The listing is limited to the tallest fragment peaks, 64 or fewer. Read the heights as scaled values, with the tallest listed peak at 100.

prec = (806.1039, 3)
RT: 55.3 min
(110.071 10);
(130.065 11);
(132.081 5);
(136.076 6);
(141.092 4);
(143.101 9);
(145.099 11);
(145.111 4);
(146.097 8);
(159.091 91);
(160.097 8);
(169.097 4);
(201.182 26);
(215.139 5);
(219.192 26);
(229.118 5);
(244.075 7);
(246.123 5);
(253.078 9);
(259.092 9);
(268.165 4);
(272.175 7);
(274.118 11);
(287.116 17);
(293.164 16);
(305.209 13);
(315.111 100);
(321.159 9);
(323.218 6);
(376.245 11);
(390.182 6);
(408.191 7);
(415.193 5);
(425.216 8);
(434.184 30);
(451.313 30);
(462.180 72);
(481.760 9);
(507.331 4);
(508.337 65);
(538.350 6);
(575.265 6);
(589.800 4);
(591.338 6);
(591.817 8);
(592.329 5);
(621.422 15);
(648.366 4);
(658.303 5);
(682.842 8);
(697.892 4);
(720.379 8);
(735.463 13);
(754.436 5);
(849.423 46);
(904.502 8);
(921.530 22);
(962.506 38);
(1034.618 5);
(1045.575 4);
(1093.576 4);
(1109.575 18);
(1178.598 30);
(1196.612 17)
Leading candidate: [iTRAQ8plex]-ATNEEIFSWIDANIGK[iTRAQ8plex]
Confidence: 99%
Formula: C95[13C]14H170N26[15N]2O33
Calculated mass: 2415.2895 Da
Error: +0.1 ppm
Intensity explained: 49%
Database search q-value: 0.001
Observed mass: 2415.290 Da
Fragment assignments: 159.09 [imm(W)] | 160.10 [imm(W) isotope] | 229.12 [internal ID] | 246.12 [internal SW-28] | 259.09 [internal EE] | 274.12 [internal SW] | 305.21 [tag ion] | 376.25 [b1] | 415.19 [internal WID] | 451.31 [y1] | 508.34 [y2] | 591.34 [b3] | 621.42 [y3] | 720.38 [b4] | 735.46 [y4] | 849.42 [b5] | 904.50 [y6-17] | 921.53 [y6] | 962.51 [b6] | 1034.62 [y7] | 1109.58 [b7] | 1178.60 [b8-18] | 1196.61 [b8]

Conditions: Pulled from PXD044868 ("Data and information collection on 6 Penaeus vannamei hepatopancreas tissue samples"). This sample is of Penaeus vannamei origin. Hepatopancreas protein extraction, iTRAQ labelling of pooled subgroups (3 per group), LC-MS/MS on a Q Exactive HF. Experimental condition: material: hepatopancreas; treatment: white spot syndrome virus infection; time: 12 h post infection. Digestion: trypsin. Data acquired on Q Exactive HF.